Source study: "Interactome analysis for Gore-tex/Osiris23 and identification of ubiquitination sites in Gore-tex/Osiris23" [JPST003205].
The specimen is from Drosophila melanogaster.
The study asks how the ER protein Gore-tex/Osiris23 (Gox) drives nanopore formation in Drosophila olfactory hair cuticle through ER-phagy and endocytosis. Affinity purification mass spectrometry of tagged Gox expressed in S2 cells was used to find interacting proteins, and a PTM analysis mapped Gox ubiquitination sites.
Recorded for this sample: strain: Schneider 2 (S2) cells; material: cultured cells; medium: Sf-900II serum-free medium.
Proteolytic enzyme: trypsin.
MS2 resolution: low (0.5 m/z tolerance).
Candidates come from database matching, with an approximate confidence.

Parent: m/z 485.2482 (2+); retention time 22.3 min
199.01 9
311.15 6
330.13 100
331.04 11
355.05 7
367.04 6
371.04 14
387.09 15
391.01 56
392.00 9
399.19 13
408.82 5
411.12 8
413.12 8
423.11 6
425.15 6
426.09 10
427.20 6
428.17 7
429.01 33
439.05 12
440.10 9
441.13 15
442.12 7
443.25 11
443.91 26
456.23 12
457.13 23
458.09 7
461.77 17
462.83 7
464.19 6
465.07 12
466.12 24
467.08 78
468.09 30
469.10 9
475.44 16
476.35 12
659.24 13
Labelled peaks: no ion series assigned
Proposed peptide: unknown
Measured neutral mass: 968.482 Da